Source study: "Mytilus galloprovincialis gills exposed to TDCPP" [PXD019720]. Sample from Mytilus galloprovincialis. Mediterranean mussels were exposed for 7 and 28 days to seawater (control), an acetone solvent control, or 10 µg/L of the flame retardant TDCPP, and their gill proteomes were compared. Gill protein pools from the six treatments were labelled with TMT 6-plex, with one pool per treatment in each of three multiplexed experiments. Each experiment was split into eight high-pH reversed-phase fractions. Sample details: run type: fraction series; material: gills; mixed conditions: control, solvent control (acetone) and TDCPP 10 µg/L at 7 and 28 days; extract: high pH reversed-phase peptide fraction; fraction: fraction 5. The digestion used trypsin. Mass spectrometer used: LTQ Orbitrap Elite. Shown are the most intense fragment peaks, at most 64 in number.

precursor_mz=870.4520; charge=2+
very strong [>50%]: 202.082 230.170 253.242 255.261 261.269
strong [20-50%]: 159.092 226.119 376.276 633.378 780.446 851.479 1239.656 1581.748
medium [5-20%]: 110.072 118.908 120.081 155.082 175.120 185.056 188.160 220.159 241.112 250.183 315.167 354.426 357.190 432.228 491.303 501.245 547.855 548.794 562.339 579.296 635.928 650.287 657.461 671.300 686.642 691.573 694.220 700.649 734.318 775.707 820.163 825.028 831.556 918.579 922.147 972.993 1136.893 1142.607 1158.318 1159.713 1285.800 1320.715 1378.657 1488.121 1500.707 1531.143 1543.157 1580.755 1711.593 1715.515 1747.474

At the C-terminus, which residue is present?
K (lysine).

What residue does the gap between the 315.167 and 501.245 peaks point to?
The residue mass of tryptophan (W) is 186.079, which matches the gap of 186.078.

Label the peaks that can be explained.
120.08: immonium F, 159.09: immonium W, 185.06: b2-17, 202.08: b2, 226.12: internal-PGA, 230.17: cleaved tag, 315.17: b3, 376.28: y1, 491.30: y2, 501.25: b4, 562.34: y3, 633.38: y4, 780.45: y5, 851.48: y6, 1142.61: y9, 1239.66: y10

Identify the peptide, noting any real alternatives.
SNLWPGAYAFAADK[TMT6plex] [99%]

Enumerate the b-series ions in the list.
b2, b3 and b4.

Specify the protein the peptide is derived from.
Radial spoke head protein 4A (MGAL_10B056313, A0A8B6FT60), residues 441 to 454.

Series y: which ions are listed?
y1, y2, y3, y4, y5, y6, y9 and y10.

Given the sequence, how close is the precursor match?
That is an error of +0.7 ppm, since the calculated m/z is 870.4514.